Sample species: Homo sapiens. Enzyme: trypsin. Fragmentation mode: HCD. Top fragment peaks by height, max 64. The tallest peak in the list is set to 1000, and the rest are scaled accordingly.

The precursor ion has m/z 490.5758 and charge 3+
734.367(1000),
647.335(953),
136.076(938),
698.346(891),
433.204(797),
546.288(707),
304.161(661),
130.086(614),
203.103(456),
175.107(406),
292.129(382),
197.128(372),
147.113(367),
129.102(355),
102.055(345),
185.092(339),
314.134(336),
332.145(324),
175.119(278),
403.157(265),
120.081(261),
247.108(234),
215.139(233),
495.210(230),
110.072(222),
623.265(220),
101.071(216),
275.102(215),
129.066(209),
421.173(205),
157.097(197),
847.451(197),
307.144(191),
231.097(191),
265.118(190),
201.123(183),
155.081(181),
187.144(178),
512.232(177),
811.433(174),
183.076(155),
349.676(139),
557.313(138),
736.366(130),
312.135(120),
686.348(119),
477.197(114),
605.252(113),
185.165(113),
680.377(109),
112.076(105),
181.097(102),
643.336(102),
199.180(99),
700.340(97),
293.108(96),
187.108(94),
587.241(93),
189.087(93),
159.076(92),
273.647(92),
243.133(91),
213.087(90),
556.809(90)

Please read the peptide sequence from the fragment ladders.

With m/z 490.5758 and charge 3+, the precursor has a neutral mass of 1468.706 Da.

y series, C-terminal end first, starting from the mass of water plus a proton (19.018):
y1 175.119: +156.101 = R
y2 304.161: +129.042 = E
y3 433.204: +129.043 = E
y4 546.288: +113.084 = L/I
y5 647.335: +101.047 = T
y6 734.367: +87.032 = S
y7 847.451: +113.084 = L/I
Final y -> MH+: 622.26 = residues left unassigned

b series, N-terminal residue first, counted from a proton (1.007):
b2 203.103: +202.096 = a gap consistent with A + M, or T + T
b3 332.145: +129.042 = E
b4 495.210: +163.065 = Y
b5 623.265: +128.055 = Q

Putting the steps together: {202.096}EYQLSTLEER. This is not a full sequence. Read L as L or I.

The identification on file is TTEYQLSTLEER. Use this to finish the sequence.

Gap 202.096 -> TT (202.095)
Total: 1468.705 Da calculated, 1468.706 Da from the precursor.

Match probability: 0.99
Marked peaks: imm Q 101.071, imm E 102.055, imm Y 136.076, a2+ 175.107, y1+ 175.119, b2-H2O+ 185.092, int TL-CO 187.144, int ST 189.087, int TL-H2O 197.128, int LS 201.123, b2+ 203.103, int TE-H2O 213.087, int TL 215.139, int TE 231.097, int LE 243.133, y4++ 273.647, int YQ 292.129, y2+ 304.161, b3-H2O+ 314.134, b3+ 332.145, int EYQ 421.173, y3+ 433.204, b4-H2O+ 477.197, b4+ 495.210, y4+ 546.288, b5-H2O+ 605.252, b5+ 623.265, y5+ 647.335, y6+ 734.367, y7+ 847.451